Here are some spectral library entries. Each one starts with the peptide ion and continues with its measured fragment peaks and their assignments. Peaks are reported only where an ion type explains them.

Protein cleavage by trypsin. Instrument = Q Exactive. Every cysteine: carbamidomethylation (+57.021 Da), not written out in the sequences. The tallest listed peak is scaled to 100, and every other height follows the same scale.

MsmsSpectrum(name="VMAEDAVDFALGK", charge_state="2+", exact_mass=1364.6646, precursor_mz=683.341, peaks=[(147.112, 3.9, "y_1"), (201.085, 3.4, "AE internal"), (203.120, 100.0, "a_2"), (204.133, 13.9, "y_2"), (231.115, 58.7, "b_2"), (302.151, 19.3, "b_3"), (388.253, 18.2, "y_4"), (535.321, 16.9, "y_5"), (650.347, 30.4, "y_6"), (749.417, 19.8, "y_7"), (820.452, 14.3, "y_8"), (935.476, 36.6, "y_9"), (1064.516, 17.0, "y_10"), (1135.558, 80.6, "y_11")])
Chance of being right: 99%

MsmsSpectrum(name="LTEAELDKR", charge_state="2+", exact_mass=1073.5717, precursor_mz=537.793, peaks=[(175.118, 93.8, "y_1"), (187.143, 49.5, "a_2"), (197.127, 26.6, "b_2-H2O"), (215.138, 35.3, "b_2"), (303.212, 100.0, "y_2"), (326.169, 4.7, "b_3-H2O"), (421.720, 10.9, "y_7-H2O²⁺"), (430.725, 5.4, "y_7²⁺"), (481.250, 30.7, "y_8²⁺"), (531.323, 5.2, "y_4"), (660.368, 18.9, "y_5"), (731.402, 70.0, "y_6"), (860.443, 83.8, "y_7"), (961.488, 28.9, "y_8")])
Chance of being right: 99%

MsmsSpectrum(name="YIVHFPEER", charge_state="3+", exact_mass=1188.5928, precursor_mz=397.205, peaks=[(175.118, 15.1, "y_1"), (209.138, 5.3, "VH-CO internal"), (237.133, 42.9, "VH internal"), (249.158, 34.7, "a_2"), (257.138, 16.6, "HF-CO internal"), (265.631, 10.5, "y_4²⁺"), (285.133, 20.4, "HF internal"), (304.160, 35.0, "y_2"), (350.216, 12.9, "IVH internal"), (384.200, 13.0, "VHF internal"), (407.693, 44.5, "y_6²⁺"), (457.228, 8.0, "y_7²⁺"), (530.254, 100.0, "y_4"), (677.321, 70.3, "y_5"), (814.381, 11.3, "y_6")])
Chance of being right: 99%